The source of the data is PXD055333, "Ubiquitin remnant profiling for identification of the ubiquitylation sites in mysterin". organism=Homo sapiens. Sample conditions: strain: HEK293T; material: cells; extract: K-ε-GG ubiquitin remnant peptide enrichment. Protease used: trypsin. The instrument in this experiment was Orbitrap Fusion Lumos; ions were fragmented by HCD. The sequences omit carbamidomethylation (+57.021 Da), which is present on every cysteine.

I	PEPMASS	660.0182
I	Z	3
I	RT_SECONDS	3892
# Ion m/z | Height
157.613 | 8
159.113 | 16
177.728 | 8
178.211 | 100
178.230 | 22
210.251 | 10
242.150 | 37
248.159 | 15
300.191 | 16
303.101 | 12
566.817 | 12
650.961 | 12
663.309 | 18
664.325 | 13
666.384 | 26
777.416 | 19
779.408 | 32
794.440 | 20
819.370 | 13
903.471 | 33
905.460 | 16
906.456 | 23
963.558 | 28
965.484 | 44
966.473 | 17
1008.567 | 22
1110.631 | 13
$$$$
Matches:
- FNDK[+114.0429]HITTLQASFLTK, 90%
Molecular formula: C89H140N24O27
Calculated mass: 1977.0320 Da
Error: +0.4 ppm
Explained intensity: 17%
Backbone bonds with an ion: 4 of 15
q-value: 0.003
Protein: Ras-related protein Rab-21 (RAB21, Q9UL25)
Species: Homo sapiens
Peak annotations: {"248.159": "y2", "666.384": "y6", "777.416": "y7-NH3", "794.440": "y7", "1008.567": "y9"}